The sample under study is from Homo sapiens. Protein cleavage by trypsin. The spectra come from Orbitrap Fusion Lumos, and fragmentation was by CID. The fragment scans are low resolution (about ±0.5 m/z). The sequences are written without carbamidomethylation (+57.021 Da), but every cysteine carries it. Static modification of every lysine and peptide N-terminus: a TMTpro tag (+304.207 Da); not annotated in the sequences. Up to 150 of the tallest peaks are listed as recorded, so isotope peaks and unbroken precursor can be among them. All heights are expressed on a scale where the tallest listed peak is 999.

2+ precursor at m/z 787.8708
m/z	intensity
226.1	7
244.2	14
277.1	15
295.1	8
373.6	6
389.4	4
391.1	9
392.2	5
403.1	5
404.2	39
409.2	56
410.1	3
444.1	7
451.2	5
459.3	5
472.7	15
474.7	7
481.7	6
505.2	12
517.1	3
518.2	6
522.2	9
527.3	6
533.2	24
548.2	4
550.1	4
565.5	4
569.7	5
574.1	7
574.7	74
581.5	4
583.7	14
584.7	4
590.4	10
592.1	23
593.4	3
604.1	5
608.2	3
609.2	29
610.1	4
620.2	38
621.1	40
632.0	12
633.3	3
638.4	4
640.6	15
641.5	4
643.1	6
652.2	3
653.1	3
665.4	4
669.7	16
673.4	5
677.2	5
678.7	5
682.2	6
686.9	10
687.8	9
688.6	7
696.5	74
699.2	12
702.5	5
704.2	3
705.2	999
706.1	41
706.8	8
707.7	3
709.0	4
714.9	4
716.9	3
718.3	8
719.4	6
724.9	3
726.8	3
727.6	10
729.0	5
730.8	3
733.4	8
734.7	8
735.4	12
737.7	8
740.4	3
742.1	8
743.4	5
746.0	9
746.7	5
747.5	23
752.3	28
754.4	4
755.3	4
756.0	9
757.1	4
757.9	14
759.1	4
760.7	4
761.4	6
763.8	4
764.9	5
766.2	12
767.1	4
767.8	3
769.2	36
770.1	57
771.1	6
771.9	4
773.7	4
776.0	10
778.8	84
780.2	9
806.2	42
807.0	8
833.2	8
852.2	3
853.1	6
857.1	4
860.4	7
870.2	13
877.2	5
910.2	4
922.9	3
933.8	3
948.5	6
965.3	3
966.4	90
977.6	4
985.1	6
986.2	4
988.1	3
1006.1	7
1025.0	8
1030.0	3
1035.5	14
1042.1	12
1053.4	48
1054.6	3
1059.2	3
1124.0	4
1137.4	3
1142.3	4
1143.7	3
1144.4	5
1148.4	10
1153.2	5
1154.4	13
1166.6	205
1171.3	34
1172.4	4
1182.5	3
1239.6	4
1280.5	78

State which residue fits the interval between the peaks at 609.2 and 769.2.
The residue matching the gap of 160.0 is cysteine (C) with carbamidomethylation, residue mass 160.0.

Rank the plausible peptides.
VEGDTCSLNEF (confidence 99%)

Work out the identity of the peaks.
[(404.2, "b1"), (409.2, "y3"), (410.1, "y3 13C"), (533.2, "b2"), (592.1, "y5-NH3"), (609.2, "y5"), (610.1, "y5 13C"), (705.2, "b4"), (706.1, "b4 13C"), (752.3, "y6-NH3"), (769.2, "y6"), (778.8, "parent-H2O(2+)"), (806.2, "b5"), (966.4, "b6"), (1053.4, "b7"), (1054.6, "b7 13C"), (1166.6, "b8"), (1171.3, "y10"), (1172.4, "y10 13C"), (1280.5, "b9")]

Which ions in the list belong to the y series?
y3, y5, y6 and y10.

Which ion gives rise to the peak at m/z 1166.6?
The signal at m/z 1166.6 corresponds to b8, namely the first 8 residues (VEGDTCSL), charge 1+.

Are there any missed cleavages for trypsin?
Missed sites: 0.